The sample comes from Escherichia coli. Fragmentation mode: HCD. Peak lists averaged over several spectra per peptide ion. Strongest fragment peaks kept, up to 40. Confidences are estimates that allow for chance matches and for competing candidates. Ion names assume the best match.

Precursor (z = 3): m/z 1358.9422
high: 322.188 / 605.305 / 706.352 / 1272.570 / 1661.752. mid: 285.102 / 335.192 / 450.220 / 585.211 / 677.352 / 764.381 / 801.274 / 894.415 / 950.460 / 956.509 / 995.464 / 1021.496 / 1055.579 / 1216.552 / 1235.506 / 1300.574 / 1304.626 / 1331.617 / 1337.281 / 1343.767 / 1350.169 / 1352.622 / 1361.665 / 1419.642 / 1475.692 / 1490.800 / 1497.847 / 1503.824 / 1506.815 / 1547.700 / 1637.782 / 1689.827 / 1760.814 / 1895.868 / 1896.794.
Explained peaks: y3 +TSK = 335.192 | y4 +D = 450.220 | y6 +NI = 677.352 | y7 +S = 764.381 | y8 +W = 950.460 | y9 +A = 1021.496 | y11 +PW = 1304.626 | y12 +G = 1361.665 | y13 +N = 1475.692 | y15 +TI = 1689.827 | y30++ = 1637.782 | y35++ = 1895.868 | b2 +HM[Oxidation] = 285.102 | b5 +NAD = 585.211 | b7 +TD = 801.274 | b11 = 1235.506 | b17 = 1896.794 | b24++ = 1300.574
Putative IDs:
  HM[Oxidation]NADTDYSIAEAAFN[Deamidated]KGETAMTINGPWAWSNIDTSK - 0.85
Intensity explained: 34% | Cleavages seen: 15 of 36 | Protein match: Maltose/maltodextrin-binding periplasmic protein (malE, P0AEX9) | Position in protein: 229-265 | Protein's organism: Escherichia coli